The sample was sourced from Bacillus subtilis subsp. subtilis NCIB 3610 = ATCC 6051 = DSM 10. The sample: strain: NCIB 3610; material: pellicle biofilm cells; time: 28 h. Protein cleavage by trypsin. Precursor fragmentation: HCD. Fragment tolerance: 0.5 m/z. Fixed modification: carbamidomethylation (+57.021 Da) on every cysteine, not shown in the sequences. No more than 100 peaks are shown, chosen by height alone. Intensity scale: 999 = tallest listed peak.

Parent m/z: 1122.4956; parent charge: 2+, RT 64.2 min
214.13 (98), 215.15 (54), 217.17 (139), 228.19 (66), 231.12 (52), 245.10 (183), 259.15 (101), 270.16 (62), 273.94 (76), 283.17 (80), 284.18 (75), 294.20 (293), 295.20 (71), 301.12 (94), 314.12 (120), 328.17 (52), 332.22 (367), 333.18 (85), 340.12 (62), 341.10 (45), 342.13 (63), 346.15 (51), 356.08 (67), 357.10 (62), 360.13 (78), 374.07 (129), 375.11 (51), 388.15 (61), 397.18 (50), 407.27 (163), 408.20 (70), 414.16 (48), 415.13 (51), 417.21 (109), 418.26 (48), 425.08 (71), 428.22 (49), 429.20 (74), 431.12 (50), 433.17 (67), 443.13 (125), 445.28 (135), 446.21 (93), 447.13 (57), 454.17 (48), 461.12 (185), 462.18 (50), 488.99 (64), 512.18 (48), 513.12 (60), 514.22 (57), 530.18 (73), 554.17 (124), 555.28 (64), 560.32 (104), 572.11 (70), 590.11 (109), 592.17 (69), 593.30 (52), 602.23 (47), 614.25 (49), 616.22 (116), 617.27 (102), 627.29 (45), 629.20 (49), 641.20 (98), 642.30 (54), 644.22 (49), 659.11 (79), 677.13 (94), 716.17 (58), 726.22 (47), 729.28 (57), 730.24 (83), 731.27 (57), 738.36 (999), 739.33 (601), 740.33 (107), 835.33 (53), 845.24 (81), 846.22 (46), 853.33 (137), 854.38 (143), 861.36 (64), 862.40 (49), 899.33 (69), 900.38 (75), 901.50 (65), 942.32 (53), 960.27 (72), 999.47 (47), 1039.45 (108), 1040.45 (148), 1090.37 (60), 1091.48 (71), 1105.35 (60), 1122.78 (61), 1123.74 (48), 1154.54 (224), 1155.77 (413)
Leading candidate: TDDEESWNIDWDPSFIFK (confidence 99%)
Mods: none; Error: +3.2 ppm; Intensity explained: 44%; Backbone bonds with an ion: 13 of 17; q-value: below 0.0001; Species: Bacillus subtilis; Measured neutral mass: 2242.977 Da
Annotated peaks: y6 at 738.36 | y6 iso1 at 739.33 | b3 at 332.22 | y2 at 294.20 | y9 at 1154.54 | b4 at 461.12 | y3 at 407.27 | b2 at 217.17 | y7 at 853.33 | b4-H2O at 443.13 | y4 at 554.17 | b3-H2O at 314.12 | b5 at 590.11 | y8 at 1039.45 | y5 at 641.20 | b6 at 677.13 | b7-H2O at 845.24 | b6-H2O at 659.11 | b8-NH3 at 960.27 | b5-H2O at 572.11 | a4 at 433.17 | b9 at 1090.37 | y5 iso1 at 642.30 | b4 iso1 at 462.18 | b7-H2O iso1 at 846.22